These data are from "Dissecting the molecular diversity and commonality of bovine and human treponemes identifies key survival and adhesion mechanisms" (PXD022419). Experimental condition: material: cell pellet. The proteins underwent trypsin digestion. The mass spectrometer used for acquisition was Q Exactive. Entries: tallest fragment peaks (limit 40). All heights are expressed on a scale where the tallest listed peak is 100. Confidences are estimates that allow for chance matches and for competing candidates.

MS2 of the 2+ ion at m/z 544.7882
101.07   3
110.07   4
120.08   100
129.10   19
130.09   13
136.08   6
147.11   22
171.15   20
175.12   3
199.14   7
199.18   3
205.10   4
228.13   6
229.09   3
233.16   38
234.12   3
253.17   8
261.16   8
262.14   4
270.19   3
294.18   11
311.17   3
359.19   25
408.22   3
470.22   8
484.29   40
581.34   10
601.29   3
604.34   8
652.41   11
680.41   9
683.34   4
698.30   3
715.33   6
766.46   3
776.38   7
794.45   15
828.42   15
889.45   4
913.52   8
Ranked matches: {"FLLNNQPDK": "very strong"}
Modifications: none; Precursor error: -4.0 ppm; Matched intensity: 58%; Bonds covered: 6 of 8; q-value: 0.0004; Observed mass: 1087.562 Da
Assignments: F immonium = 120.08, a2 = 233.16, y3 = 359.19, y1 = 147.11, y1-H2O = 129.10, y7 = 828.42, y1-NH3 = 130.09, y4-NH3 = 470.22, b2 = 261.16, y6 = 715.33, internal LN = 228.13, y2 = 262.14, Q immonium = 101.07, y5 = 601.29, y6-NH3 = 698.30, internal NN = 229.09
Probable second peptide in the scan: LRVDPVNFK (2+, m/z 544.32): b2 = 270.19, y2 = 294.18, y3 = 408.22, b4 = 484.29, b5 = 581.34, b6 = 680.41, b7 = 794.45